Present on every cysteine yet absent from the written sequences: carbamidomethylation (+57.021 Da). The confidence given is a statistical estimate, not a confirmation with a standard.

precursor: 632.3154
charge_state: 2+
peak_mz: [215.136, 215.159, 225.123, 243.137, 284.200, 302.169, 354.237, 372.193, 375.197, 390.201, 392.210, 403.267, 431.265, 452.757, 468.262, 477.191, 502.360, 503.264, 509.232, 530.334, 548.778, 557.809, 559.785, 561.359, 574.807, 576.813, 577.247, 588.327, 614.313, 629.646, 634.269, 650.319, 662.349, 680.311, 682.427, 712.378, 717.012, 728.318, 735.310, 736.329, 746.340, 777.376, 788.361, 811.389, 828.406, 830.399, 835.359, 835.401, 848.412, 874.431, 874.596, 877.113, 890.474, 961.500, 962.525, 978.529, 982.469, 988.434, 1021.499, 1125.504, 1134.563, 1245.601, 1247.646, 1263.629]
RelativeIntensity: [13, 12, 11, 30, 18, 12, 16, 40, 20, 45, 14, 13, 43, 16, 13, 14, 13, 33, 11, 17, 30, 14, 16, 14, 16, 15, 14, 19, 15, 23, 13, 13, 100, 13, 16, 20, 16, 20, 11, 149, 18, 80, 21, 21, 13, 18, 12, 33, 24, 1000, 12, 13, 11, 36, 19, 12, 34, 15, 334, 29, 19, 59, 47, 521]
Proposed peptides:
- ELFPDWK[+72.0211]EK | 0.75
- ELFPDWKEK[+72.0211] | 0.10
From protein: Electron transfer flavoprotein-ubiquinone oxidoreductase, mitochondrial (Etfdh, Q921G7) | Protein positions: 125-133
Ion assignments (first sequence): {"a2": 215.136, "b2-18": 225.123, "b2": 243.137, "b3-18": 372.193, "b3": 390.201, "y4": 662.349, "y5": 777.376, "b6": 788.361, "y6": 874.431, "y7": 1021.499, "parent": 1263.629}

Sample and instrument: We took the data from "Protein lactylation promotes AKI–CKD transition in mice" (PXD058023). The biological material was derived from Mus musculus. Recorded for this sample: material: kidney. Proteins were subjected to digestion with trypsin. Spectrometer: timsTOF Pro. Fragment m/z values are singly charged equivalents where a charge could be assigned, and as recorded otherwise.